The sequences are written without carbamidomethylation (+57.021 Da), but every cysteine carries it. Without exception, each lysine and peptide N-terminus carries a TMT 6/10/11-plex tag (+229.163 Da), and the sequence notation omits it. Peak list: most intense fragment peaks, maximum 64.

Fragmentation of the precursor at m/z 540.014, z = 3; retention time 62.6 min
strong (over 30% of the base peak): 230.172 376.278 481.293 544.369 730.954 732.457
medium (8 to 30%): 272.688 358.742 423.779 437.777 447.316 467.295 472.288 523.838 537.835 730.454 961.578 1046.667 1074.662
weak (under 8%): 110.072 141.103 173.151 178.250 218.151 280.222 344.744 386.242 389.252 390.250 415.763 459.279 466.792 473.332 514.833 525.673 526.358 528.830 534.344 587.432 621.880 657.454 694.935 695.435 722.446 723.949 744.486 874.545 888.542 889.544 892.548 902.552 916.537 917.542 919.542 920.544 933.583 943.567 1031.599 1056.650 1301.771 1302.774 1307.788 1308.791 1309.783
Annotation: 376.278 = y1 | 447.316 = y2 | 544.369 = y3 | 272.688 = y3++ | 657.454 = y4 | 744.486 = y5 | 902.552 = y7 | 1031.599 = y8 | 587.432 = b1 | 358.742 = b2++ | 874.545 = b4 | 437.777 = b4++ | 961.578 = b5 | 481.293 = b5++ | 1074.662 = b6 | 537.835 = b6++ | 621.880 = b8++ | 526.358 = y3-H2O | 943.567 = b5-H2O | 472.288 = b5-H2O++ | 1056.650 = b6-H2O | 528.830 = b6-H2O++ | 933.583 = a5 | 1046.667 = a6 | 230.172 = whole tag
Best hit: KEGTSIPAK (secure)
Chemical formula: C64[13C]12H131N14[15N]3O20
Calculated monoisotopic mass: 1617.0070 Da
Bond coverage: 7 of 8
Protein: Stage 0 sporulation protein A homolog (Dhaf_1561, B8FP86)
Position in protein: 83-91
Neutral mass: 1617.020 Da
Stretches of unproven order: G3-T4

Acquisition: In terms of species, the sample is from Desulfitobacterium hafniense DCB-2. Cleavage enzyme: trypsin. Measured on Orbitrap Fusion Lumos (HCD).